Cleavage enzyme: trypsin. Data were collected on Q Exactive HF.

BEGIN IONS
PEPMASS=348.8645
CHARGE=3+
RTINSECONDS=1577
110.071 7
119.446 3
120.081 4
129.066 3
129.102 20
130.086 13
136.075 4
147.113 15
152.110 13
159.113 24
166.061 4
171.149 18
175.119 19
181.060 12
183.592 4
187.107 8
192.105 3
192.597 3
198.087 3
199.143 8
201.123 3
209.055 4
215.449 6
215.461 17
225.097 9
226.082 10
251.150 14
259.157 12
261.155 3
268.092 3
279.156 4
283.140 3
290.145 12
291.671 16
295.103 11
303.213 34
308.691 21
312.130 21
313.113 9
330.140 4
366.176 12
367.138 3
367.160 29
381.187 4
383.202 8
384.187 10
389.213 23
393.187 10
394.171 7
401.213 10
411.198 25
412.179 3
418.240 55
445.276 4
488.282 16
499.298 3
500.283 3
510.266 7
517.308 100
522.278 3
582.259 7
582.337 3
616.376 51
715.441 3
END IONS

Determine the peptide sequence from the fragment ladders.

Precursor at m/z 348.8645 and 3+, hence neutral mass 1043.572 Da.

y ladder, starting at 19.018 for water plus a proton, read from the C-terminus:
y1 147.113: +128.095 = K
y2 303.213: +156.100 = R
y3 418.240: +115.027 = D
y4 517.308: +99.068 = V
y5 616.376: +99.068 = V
y6 715.441: +99.065 = V
From the last y ion to the whole peptide (MH+): 329.14 = an open gap

Reading, N- to C-terminus: <gap 329.14>VVVDRK (unresolved stretches are given as masses).

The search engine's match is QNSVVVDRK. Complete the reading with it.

329.14: QNS, 329.134 by calculation
Its calculated mass is 1043.572 Da, and the precursor gives 1043.572.

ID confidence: 99%
Marked peaks: 517.31 is y4; 418.24 is y3; 616.38 is y5; 303.21 is y2; 411.20 is b4-H2O; 159.11 is int SV-CO; 308.69 is y5++; 312.13 is b3-H2O; 129.10 is y1-H2O; 171.15 is int VV-CO; 147.11 is y1; 152.11 is y2++; 130.09 is y1-NH3; 259.16 is y4++; 226.08 is b2-NH3; 401.21 is y3-NH3; 225.10 is b2-H2O; 313.11 is b3-NH3; 187.11 is int SV; 199.14 is int VV; 510.27 is b5-H2O; 330.14 is b3; 500.28 is y4-NH3; 499.30 is y4-H2O; 412.18 is b4-NH3; 715.44 is y6